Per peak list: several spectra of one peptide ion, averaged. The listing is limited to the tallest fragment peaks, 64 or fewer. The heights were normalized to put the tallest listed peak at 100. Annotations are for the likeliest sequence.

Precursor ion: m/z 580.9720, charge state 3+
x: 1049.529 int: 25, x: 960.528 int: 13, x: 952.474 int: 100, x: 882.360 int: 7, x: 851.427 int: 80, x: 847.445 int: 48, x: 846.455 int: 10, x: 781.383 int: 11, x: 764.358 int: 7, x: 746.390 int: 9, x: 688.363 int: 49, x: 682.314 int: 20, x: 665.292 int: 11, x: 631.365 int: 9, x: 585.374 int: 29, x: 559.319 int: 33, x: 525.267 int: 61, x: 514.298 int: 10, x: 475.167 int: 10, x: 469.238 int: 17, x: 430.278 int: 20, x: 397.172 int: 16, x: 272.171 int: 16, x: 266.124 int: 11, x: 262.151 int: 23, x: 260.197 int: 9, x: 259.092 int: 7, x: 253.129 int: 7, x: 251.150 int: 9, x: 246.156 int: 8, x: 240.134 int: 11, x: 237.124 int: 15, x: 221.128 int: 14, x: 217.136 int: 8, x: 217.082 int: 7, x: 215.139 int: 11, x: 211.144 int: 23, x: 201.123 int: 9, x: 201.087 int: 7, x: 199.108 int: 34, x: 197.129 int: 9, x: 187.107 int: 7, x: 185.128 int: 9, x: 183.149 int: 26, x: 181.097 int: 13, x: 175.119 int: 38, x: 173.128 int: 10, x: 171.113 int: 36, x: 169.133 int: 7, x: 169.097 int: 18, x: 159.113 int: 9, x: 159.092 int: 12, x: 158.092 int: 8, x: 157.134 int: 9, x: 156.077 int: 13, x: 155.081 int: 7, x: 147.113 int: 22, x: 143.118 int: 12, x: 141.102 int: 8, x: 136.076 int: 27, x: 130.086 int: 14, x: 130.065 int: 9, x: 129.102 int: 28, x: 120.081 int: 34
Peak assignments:
ion	m/z
y1	147.113
y2	260.197
y5	631.365
y6	746.390
y7	847.445
y8	960.528
b2	199.108
b7	682.314
b8	781.383
y1-H2O	129.102
y1-NH3	130.086
b2-H2O	181.097
b7-NH3	665.292
b8-NH3	764.358
a2	171.113
internal-PTGNV	469.238
internal-TDEE	475.167
Interpretation: PTNPTGNVITDEELLK
Posterior probability: 99%
PTMs: none; Formula: C75H125N19O28; Monoisotopic mass: 1739.8941 Da; Explained intensity: 26%; From protein: Valine--pyruvate aminotransferase (avtA, P09053); Residues: 188-203; Taxon: Escherichia coli; Stretches of unproven order: P1-T2, N3-N7, E12-L14

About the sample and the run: Sample: Escherichia coli. Acquired with HCD fragmentation.